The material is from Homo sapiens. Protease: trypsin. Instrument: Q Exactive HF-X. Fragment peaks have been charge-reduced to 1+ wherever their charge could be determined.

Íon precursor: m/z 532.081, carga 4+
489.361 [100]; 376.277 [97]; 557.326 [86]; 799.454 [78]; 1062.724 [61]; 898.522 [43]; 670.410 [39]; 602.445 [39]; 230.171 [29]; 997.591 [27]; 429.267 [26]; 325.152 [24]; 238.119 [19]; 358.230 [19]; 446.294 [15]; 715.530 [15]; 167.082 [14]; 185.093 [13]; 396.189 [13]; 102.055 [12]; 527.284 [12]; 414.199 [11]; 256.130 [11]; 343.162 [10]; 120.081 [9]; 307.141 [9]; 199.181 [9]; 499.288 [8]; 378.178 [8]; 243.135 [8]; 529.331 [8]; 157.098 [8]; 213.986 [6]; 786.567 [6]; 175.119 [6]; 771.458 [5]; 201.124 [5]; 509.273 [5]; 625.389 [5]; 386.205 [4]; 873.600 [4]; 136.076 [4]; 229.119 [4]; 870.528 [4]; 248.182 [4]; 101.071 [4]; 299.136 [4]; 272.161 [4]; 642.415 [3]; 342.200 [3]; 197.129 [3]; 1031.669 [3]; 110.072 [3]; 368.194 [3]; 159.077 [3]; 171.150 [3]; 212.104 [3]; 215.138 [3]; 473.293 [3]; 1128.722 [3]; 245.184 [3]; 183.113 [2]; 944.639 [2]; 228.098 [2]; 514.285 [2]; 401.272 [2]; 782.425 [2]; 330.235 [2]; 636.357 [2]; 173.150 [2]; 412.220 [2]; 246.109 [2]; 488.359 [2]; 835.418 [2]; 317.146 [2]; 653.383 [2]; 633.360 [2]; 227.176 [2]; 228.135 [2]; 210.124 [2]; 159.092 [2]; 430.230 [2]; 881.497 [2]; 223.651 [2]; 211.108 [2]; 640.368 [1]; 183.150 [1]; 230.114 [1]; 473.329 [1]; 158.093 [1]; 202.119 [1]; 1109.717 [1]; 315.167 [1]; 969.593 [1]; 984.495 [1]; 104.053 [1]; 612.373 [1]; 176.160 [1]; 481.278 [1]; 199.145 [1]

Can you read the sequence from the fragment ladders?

Converting the precursor at m/z 532.081 (4+) to neutral mass gives 2124.295 Da.

Take water plus a proton (19.018) as the start and read the y series from the C-terminus:
y1 376.277: +357.259 = K(+229.16)
y2 489.361: +113.084 = L/I
y3 602.445: +113.084 = L/I
y4 715.530: +113.085 = L/I
y5 786.567: +71.037 = A
y6 873.600: +87.033 = S
y7 944.639: +71.039 = A
y8 1031.669: +87.030 = S
y9 1128.722: +97.053 = P
Spacing between the final y ion and MH+: 996.58 = an unresolved gap

b ions, from the N-terminus, starting at a proton (1.007):
b1 358.230: +357.223 = Q with the terminal +229.16
b2 429.267: +71.037 = A
b3 557.326: +128.059 = Q
b4 670.410: +113.084 = L/I
b5 799.454: +129.044 = E
b6 898.522: +99.068 = V
b7 997.591: +99.069 = V

So the match is (+229.16)-QAQIEVVPSASALIIK(+229.16), and its mass works out to 2124.292 Da. These steps cannot tell L from I.

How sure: almost certain
Marked peaks:
* 101.07 = Q immonium
* 102.06 = E immonium
* 157.10 = internal PS-CO
* 159.08 = internal SA
* 167.08 = internal PS-H2O
* 171.15 = internal VV-CO
* 185.09 = internal PS
* 197.13 = internal VP
* 199.15 = internal VV
* 199.18 = internal LI-CO
* 201.12 = internal EV-CO
* 211.11 = internal EV-H2O
* 212.10 = internal ASA-H2O
* 215.14 = internal IE-CO
* 227.18 = internal LI
* 228.10 = internal SAS-H2O
* 229.12 = internal EV
* 230.11 = internal ASA
* 230.17 = tag ion
* 238.12 = internal PSA-H2O
* 243.14 = internal IE
* 245.18 = y2²⁺
* 246.11 = internal SAS
* 256.13 = internal PSA
* 272.16 = internal SAL
* 317.15 = internal SASA
* 330.24 = a1
* 343.16 = internal PSAS
* 358.23 = b1
* 376.28 = y1
* 401.27 = a2
* 414.20 = internal PSASA
* 429.27 = b2
* 489.36 = y2
* 527.28 = internal PSASAL
* 529.33 = a3
* 557.33 = b3
* 602.45 = y3
* 642.42 = a4
* 653.38 = b4-NH3
* 670.41 = b4
* 715.53 = y4
* 771.46 = a5
* 782.43 = b5-NH3
* 786.57 = y5
* 799.45 = b5
* 870.53 = a6
* 873.60 = y6
* 881.50 = b6-NH3
* 898.52 = b6
* 944.64 = y7
* 969.59 = a7
* 997.59 = b7
* 1031.67 = y8
* 1128.72 = y9